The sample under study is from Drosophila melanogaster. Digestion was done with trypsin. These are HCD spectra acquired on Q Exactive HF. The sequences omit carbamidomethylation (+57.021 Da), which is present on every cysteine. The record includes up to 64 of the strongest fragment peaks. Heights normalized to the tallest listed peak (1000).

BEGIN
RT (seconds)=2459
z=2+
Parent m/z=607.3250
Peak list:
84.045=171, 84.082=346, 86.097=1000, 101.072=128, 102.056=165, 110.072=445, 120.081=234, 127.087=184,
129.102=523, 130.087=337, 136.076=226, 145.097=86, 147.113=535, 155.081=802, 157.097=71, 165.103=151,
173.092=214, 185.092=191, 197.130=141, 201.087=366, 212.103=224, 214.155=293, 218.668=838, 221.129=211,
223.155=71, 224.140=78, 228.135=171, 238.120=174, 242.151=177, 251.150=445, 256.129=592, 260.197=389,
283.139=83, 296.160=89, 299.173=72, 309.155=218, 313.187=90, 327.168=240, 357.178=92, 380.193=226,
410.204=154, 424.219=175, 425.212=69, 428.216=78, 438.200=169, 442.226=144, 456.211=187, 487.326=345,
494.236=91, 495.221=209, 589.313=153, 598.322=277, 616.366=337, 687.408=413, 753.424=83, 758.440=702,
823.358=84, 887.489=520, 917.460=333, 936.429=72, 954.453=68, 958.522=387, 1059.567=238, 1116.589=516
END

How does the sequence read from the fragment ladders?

The precursor has m/z 607.3250 and charge 2+, which gives a neutral mass of 1212.635 Da.

y series, C-terminal end first, starting from the mass of water plus a proton (19.018):
y1 147.113: +128.095 = K
y2 260.197: +113.084 = L/I
y 487.326: +227.129 = a gap consistent with A + R, or L/I + N, or Q + V
y 616.366: +129.040 = E
y 687.408: +71.042 = A
y 758.440: +71.032 = A
y 887.489: +129.049 = E
y 958.522: +71.033 = A
y 1059.567: +101.045 = T
y 1116.589: +57.022 = G
What remains between the final y ion and the whole peptide (MH+)? 97.05 = P

b series, read from the N-terminus, beginning at a proton (1.007):
b2 155.081: +154.074 = a gap consistent with G + P
b3 256.129: +101.048 = T
b4 327.168: +71.039 = A
b5 456.211: +129.043 = E
b 954.453: +498.242 = a gap of unknown composition
Whole peptide (MH+, less water) minus the last b ion: 241.18 = a gap consistent with K + L/I

So far the sequence reads PGTAEAAE<227.129>LK, with masses in place of the unread parts. Any L could be I.

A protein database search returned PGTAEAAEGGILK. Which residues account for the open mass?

- GGI: calculated 227.127, observed 227.129
Whole peptide: calculated 1212.635 Da, measured 1212.635.

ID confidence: 99%
Peak labels: [(84.05, "E-H2O immonium"), (84.08, "K-NH3 immonium"), (86.10, "L/I immonium"), (102.06, "E immonium"), (127.09, "a2"), (129.10, "y1-H2O"), (130.09, "y1-NH3"), (145.10, "int(TA-CO)"), (147.11, "y1"), (155.08, "b2"), (173.09, "int(TA)"), (201.09, "int(AE)"), (228.14, "a3"), (238.12, "b3-H2O"), (256.13, "b3"), (260.20, "y2"), (299.17, "a4"), (309.16, "b4-H2O"), (327.17, "b4"), (357.18, "int(EGGI)"), (428.22, "a5"), (438.20, "b5-H2O"), (456.21, "b5"), (487.33, "y5"), (598.32, "precursor-H2O++"), (616.37, "y6"), (687.41, "y7"), (758.44, "y8"), (823.36, "b10-H2O"), (887.49, "y9"), (954.45, "b11"), (958.52, "y10"), (1059.57, "y11"), (1116.59, "y12")]